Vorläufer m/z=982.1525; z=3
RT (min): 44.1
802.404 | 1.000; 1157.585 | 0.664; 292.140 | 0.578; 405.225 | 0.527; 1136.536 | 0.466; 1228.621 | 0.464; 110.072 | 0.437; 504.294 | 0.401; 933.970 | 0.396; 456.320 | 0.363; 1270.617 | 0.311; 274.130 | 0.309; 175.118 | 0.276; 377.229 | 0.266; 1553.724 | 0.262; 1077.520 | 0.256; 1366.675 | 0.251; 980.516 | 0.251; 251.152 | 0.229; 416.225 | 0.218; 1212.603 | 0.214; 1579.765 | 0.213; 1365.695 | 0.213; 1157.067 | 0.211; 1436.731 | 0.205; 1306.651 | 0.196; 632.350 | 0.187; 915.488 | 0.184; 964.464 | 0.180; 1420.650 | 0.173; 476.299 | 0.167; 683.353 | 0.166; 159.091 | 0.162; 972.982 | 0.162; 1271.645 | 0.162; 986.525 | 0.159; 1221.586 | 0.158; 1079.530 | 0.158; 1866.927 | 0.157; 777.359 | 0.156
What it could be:
1) GPHLVQSDGSVPFWAHAGNAIPSSDQIR isolated at M+1 [90%]
Mods: none
Chemical formula: C130H195N39O40
Explained intensity: 64%
Neutral mass: 2943.436 Da (M+1 peak)
Matched peaks: y7 (802.404) | y11 (1157.585) | b3 (292.140) | b4 (405.225) | y12 (1228.621) | imm(H) (110.072) | b5 (504.294) | y17^2+ (933.970) | b3-18 (274.130) | y1 (175.118) | a4 (377.229) | b11 (1077.520) | internal HL (251.152) | y13 (1365.695) | y14 (1436.731) | b6 (632.350) | y8 (915.488) | a5 (476.299) | y13^2+ (683.353) | imm(W) (159.091) | y9 (986.525) | y17 (1866.927)

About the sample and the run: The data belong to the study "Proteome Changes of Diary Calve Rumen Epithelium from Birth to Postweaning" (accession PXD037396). The biological source of the sample is Bos taurus. Conditions of this sample: strain: Holstein; material: rumen epithelium. Digested with trypsin. Spectra were acquired by HCD fragmentation; the instrument was Q Exactive HF.